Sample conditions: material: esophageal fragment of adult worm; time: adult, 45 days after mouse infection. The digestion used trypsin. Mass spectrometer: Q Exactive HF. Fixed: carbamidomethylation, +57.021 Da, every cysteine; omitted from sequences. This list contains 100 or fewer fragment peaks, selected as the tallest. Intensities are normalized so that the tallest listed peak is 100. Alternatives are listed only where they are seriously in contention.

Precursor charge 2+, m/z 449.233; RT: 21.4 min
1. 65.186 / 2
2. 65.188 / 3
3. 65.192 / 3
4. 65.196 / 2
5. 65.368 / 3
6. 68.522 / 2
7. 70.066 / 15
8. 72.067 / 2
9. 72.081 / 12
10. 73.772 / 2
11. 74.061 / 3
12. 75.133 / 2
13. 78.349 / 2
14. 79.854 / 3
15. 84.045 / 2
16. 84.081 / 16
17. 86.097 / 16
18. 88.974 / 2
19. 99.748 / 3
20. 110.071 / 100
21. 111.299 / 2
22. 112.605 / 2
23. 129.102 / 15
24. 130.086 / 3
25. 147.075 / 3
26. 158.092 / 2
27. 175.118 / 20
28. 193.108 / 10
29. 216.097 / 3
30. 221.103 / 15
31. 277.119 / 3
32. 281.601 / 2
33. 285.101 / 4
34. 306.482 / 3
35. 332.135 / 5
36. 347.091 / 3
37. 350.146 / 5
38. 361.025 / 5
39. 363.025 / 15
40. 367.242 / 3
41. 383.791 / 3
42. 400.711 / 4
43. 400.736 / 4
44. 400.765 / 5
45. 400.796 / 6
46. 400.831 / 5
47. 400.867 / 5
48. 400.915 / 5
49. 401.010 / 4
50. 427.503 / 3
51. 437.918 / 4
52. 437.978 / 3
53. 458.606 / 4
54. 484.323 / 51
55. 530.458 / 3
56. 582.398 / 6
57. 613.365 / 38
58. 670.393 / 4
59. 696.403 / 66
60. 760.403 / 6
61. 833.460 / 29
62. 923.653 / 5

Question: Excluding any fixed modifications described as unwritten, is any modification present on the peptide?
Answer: Yes. Mods: oxidation on M2.

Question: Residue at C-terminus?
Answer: Arginine (R)

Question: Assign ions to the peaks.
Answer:
y1 +R 175.12
y4 +PVL 484.32
y5 +E 613.37
y6 +M(ox) 760.40
b2 +HM(ox) 285.10
y1-NH3 158.09
y6-CH4SO 696.40
b2-CH4SO 221.10
b3-CH4SO 350.15
imm(P) 70.07
imm(V) 72.08
imm(E-H2O) 84.05
imm(L/I) 86.10
imm(H) 110.07

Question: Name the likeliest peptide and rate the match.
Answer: {"HM(ox)EPVLR": "95%"}